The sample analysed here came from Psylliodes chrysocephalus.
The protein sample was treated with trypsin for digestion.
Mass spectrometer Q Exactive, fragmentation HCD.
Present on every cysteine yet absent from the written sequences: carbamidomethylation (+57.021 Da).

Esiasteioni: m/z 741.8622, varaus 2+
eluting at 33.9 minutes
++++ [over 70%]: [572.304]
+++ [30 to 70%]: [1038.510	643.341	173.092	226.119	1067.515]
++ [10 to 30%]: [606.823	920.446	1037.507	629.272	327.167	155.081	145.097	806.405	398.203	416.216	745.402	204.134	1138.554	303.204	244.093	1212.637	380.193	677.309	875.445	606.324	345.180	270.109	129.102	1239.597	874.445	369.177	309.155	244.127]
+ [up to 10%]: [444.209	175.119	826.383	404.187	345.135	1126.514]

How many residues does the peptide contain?
It contains 15 residues.

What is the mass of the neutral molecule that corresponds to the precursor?
1481.710 Da, i.e. (m/z − 1.00728) × 2.

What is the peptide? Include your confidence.
1. ATATAFNYAPGDVGK (confident)

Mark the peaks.
y2 = 204.134; y3 = 303.204; y6 = 572.304; y7 = 643.341; y8 = 806.405; y9 = 920.446; y10 = 1067.515; y11 = 1138.554; y12 = 1239.597; b2 = 173.092; b3 = 244.127; b4 = 345.180; b5 = 416.216; y1-H2O = 129.102; b2-H2O = 155.081; b3-H2O = 226.119; b4-H2O = 327.167; b5-H2O = 398.203; a2 = 145.097; internal PGD = 270.109; internal PGDV = 369.177

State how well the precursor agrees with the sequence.
Error in ppm: -3.5 (calculated m/z 741.8648).

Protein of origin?
Moesin/ezrin/radixin homolog 1 (PSYICH_LOCUS12471, A0A9P0D1A4), residues 567 to 581.

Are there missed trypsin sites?
None present.